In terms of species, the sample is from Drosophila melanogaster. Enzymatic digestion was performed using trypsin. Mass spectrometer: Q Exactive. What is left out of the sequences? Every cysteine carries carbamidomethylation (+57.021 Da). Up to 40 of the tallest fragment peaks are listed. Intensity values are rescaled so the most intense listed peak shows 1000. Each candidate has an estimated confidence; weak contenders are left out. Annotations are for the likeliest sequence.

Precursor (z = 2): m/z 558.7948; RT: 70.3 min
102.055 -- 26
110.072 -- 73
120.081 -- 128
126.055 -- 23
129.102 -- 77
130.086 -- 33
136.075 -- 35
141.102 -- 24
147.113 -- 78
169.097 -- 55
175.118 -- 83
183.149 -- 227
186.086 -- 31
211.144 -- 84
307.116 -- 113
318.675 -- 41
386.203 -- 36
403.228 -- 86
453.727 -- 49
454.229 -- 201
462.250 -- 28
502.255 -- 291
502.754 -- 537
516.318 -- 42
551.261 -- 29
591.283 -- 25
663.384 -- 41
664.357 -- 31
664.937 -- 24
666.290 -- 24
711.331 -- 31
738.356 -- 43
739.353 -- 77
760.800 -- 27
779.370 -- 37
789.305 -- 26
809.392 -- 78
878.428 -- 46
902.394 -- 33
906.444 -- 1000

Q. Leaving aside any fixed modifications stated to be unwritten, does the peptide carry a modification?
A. None to report.

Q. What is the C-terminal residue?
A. The residue is arginine (R).

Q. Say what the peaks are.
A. 175.118 -> y1, 462.250 -> y3, 591.283 -> y4, 738.356 -> y5, 809.392 -> y6, 906.444 -> y7, 453.727 -> y7(2+), 502.255 -> y8(2+), 211.144 -> b2, 183.149 -> a2, 141.102 -> internal PA-28, 169.097 -> internal PA, 102.055 -> Imm-E, 120.081 -> Imm-F

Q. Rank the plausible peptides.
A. LPPAFETWR 99%

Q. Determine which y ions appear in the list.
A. y1, y3, y4, y5, y6, y7 and y8.